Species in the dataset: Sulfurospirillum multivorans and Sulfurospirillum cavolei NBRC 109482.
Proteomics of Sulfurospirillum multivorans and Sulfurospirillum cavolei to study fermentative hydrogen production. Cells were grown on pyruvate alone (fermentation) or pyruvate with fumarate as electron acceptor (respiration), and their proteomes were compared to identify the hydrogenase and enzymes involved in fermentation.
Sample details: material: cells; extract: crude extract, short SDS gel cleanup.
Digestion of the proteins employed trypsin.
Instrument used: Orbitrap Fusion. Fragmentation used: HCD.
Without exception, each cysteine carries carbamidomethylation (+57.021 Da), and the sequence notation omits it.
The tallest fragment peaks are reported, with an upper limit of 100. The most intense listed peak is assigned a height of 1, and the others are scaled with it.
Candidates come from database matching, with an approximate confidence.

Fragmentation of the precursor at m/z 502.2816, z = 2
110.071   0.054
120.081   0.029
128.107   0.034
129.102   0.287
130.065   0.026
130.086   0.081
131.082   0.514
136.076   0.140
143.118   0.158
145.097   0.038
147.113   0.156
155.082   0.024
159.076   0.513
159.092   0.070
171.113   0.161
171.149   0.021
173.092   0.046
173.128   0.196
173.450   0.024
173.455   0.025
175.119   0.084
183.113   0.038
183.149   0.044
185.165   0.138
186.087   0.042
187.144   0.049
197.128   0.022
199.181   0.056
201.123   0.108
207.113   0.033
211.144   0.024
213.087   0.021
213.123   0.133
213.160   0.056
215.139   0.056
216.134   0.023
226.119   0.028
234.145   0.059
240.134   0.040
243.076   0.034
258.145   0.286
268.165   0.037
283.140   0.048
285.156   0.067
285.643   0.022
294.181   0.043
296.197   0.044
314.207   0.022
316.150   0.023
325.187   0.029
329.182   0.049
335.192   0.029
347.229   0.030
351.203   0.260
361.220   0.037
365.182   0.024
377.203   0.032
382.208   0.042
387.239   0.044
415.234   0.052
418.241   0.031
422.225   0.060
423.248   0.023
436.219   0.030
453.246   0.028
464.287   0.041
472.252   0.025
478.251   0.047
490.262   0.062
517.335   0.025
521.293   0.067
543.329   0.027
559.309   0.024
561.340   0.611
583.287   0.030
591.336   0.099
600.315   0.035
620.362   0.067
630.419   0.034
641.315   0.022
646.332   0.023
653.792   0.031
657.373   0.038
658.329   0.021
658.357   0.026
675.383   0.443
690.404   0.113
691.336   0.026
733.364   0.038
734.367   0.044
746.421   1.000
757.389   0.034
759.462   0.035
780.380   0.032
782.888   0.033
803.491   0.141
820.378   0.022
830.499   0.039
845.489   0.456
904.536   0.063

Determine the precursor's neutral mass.
Taking the proton mass 1.00728 off the m/z and then multiplying by 2 gives 1002.549 Da.

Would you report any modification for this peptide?
No, nothing to report.

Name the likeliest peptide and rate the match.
{"SAVANPIGFK": 0.99}

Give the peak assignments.
147.113 y1+, 294.181 y2+, 351.203 y3+, 464.287 y4+, 561.340 y5+, 675.383 y6+, 746.421 y7+, 845.489 y8+, 423.248 y8++, 159.076 b2+, 258.145 b3+, 329.182 b4+, 129.102 y1-H2O+, 130.086 y1-NH3+, 658.357 y6-NH3+, 240.134 b3-H2O+, 131.082 a2+, 143.118 int(AV-CO), 171.113 int(AV), 183.149 int(PI-CO), 186.087 int(AN), 211.144 int(PI), 268.165 int(PIG), 283.140 int(ANP), 285.156 int(VAN), 325.187 int(NPI), 382.208 int(VANP), 415.234 int(PIGF), 120.081 imm F

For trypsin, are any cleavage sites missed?
No missed cleavages.

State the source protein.
Formate dehydrogenase (CFH80_06760, A0A2D3W6N0, Sulfurospirillum cavolei), residues 227 to 236 (not unique: other genes encoding it, 1).

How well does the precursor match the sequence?
Compared with the calculated m/z (502.2822), the error amounts to -1.2 ppm.

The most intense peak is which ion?
The peak at m/z 746.421 is y7+: the last 7 residues (ANPIGFK), charge 1+.